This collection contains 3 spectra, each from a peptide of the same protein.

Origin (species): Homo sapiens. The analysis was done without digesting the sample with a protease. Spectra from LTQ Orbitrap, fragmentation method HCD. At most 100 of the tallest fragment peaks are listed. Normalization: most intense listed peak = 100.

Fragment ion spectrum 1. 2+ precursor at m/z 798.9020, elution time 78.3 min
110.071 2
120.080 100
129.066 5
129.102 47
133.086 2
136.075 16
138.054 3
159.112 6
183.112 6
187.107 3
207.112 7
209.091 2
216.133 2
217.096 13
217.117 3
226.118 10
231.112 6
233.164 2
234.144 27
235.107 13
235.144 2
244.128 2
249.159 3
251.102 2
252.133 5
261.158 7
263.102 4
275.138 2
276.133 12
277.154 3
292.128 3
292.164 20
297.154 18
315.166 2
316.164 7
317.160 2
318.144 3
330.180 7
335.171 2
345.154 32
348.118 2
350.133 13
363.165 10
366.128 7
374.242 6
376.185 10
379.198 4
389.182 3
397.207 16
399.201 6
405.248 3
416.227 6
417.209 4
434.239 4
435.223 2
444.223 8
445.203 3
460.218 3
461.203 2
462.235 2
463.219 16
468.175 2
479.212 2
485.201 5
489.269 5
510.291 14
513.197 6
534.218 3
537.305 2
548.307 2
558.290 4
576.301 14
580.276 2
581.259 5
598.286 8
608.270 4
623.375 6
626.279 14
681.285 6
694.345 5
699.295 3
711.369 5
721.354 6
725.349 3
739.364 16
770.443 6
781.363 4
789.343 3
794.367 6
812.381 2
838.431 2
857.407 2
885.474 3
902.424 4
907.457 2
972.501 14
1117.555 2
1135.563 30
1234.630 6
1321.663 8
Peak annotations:
- 234.14: y2 +KS
- 397.21: y3 +Y
- 510.29: y4 +L
- 623.38: y5 +L
- 770.44: y6 +F
- 885.47: y7 +D
- 972.50: y8 +S
- 1135.56: y9 +Y
- 1234.63: y10 +V
- 1321.66: y11 +S
- 129.07: b2 +GA
- 276.13: b3 +F
- 363.17: b4 +S
- 462.24: b5 +V
- 216.13: y2-H2O
- 217.12: y2-NH3
- 379.20: y3-H2O
- 1117.56: y9-H2O
- 345.15: b4-H2O
- 444.22: b5-H2O
- 335.17: a4
- 434.24: a5
- 159.11: SV-CO internal
- 187.11: SV internal
- 207.11: FS-CO internal
- 217.10: FS-H2O internal
- 233.16: FL-CO internal
- 235.11: FS internal
- 249.16: LY-CO internal
- 251.10: YS internal
- 261.16: FL internal
- 263.10: DF internal
- 277.15: LY internal
- 292.16: YK internal
- 348.12: YSD-H2O internal
- 350.13: SDF internal
- 366.13: YSD internal
- 374.24: FLL internal
- 376.19: DFL internal
- 405.25: LYK internal
- 463.22: SDFL internal
- 489.27: DFLL internal
- 513.20: YSDF internal
- 537.31: FLLY internal
- 120.08: F immonium
- 136.08: Y immonium
- 235.14: y2 13C
Ranking:
* GAFSVYSDFLLYKS, probability 99%

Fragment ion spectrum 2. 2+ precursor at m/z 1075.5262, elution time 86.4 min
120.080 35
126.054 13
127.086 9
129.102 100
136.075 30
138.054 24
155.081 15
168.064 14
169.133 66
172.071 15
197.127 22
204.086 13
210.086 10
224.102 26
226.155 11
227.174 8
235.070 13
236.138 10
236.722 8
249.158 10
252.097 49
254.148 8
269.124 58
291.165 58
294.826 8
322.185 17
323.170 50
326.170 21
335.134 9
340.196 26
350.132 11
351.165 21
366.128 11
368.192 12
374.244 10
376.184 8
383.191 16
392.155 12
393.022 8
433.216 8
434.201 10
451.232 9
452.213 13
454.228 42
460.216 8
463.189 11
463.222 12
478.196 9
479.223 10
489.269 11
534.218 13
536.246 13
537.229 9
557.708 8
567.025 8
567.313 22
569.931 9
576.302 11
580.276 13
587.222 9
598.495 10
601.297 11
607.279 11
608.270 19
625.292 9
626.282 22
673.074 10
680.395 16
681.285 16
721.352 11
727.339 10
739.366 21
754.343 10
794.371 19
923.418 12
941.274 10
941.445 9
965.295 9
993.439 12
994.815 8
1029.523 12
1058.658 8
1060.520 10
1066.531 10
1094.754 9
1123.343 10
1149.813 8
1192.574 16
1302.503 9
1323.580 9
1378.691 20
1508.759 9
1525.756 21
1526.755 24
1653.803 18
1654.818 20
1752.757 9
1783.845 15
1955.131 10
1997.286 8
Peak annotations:
- 291.17: y3 +KSG
- 454.23: y4 +Y
- 567.31: y5 +L
- 680.40: y6 +L
- 1029.52: y9 +SDF
- 1192.57: y10 +Y
- 1378.69: y12 +SV
- 1525.76: y13 +F
- 1653.80: y15 +GA
- 172.07: b2 +NG
- 269.12: b3 +P
- 368.19: b4 +V
- 625.29: b7 +EGA
- 1323.58: b13
- 252.10: b3-NH3
- 351.17: b4-NH3
- 479.22: b5-H2O
- 536.25: b6-H2O
- 537.23: b6-NH3
- 607.28: b7-H2O
- 608.27: b7-NH3
- 754.34: b8-H2O
- 340.20: a4
- 254.15: GPV internal
- 326.17: PVE internal
- 350.13: SDF internal
- 366.13: YSD internal
- 374.24: FLL internal
- 376.18: DFL internal
- 383.19: GPVE internal
- 489.27: DFLL internal
- 601.30: PVEGAF internal
- 120.08: F immonium
- 136.08: Y immonium
- 1526.76: y13 13C
- 1654.82: y15 13C
Ranking:
* NGPVEGAFSVYSDFLLYKSG, probability 99%

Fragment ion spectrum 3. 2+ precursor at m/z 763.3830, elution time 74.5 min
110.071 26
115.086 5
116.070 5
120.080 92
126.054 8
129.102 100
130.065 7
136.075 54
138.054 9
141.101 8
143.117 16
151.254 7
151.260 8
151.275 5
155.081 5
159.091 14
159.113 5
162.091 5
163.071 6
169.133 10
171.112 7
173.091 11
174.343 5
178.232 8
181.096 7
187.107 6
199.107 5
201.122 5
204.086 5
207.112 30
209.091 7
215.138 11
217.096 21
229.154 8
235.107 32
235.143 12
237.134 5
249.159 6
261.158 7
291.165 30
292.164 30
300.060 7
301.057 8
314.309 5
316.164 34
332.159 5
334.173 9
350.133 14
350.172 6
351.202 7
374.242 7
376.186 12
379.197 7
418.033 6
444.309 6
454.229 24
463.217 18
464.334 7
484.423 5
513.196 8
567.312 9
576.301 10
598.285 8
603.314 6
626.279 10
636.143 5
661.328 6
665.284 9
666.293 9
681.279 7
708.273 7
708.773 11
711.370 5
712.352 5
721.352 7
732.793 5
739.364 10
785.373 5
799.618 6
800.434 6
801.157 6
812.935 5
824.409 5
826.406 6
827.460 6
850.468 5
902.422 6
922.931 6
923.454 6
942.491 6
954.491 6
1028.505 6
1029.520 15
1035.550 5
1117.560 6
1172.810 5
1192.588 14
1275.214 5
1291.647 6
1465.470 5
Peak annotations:
- 163.07: y2 +SG
- 291.17: y3 +K
- 454.23: y4 +Y
- 567.31: y5 +L
- 827.46: y7 +FL
- 942.49: y8 +D
- 1029.52: y9 +S
- 1192.59: y10 +Y
- 1291.65: y11 +V
- 235.11: b2 +FS
- 334.17: b3 +V
- 217.10: b2-H2O
- 316.16: b3-H2O
- 681.28: b6-H2O
- 207.11: a2
- 332.16: SVY-H2O internal
- 350.13: SDF internal
- 350.17: SVY internal
- 374.24: FLL internal
- 376.19: DFL internal
- 379.20: YKS internal
- 463.22: SDFL internal
- 513.20: YSDF internal
- 120.08: F immonium
- 136.08: Y immonium
Ranking:
* FSVYSDFLLYKSG, probability 99%

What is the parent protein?
Cathepsin B (CTSB, P07858).

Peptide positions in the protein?
NGPVEGAFSVYSDFLLYKSG (246-265), GAFSVYSDFLLYKS (251-264), FSVYSDFLLYKSG (253-265).

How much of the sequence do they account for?
They account for 20 of the protein's 339 residues (6%).